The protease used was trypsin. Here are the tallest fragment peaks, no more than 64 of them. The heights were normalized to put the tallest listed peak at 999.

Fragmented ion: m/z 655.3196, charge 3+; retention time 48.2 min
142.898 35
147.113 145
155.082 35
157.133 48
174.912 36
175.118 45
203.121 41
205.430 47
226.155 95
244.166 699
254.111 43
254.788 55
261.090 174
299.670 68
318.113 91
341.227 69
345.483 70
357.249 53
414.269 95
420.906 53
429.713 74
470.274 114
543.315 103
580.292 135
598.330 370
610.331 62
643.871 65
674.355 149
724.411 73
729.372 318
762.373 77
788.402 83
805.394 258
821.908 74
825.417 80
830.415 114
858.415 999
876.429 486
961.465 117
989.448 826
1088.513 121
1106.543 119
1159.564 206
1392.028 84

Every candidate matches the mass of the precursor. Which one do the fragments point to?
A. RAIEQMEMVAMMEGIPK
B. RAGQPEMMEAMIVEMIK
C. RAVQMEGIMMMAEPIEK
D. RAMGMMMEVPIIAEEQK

A
In terms of matched b and y ions, the counts are 20 for A, 1 for B, 1 for C and 1 for D.

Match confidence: confident
Fragment assignments: 858.415: b7, 989.448: b8, 244.166: y2, 876.429: y8, 598.330: b5, 729.372: b6, 805.394: y7, 1159.564: b10, 261.090: int ME, 674.355: y6, 147.113: y1, 580.292: b10++, 1088.513: b9, 1106.543: y10, 961.465: a8, 830.415: a7, 470.274: b4, 543.315: y5, 414.269: y4, 226.155: y2-H2O, 318.113: int MEG, 429.713: b7++, 341.227: b3, 299.670: b5++, 357.249: y3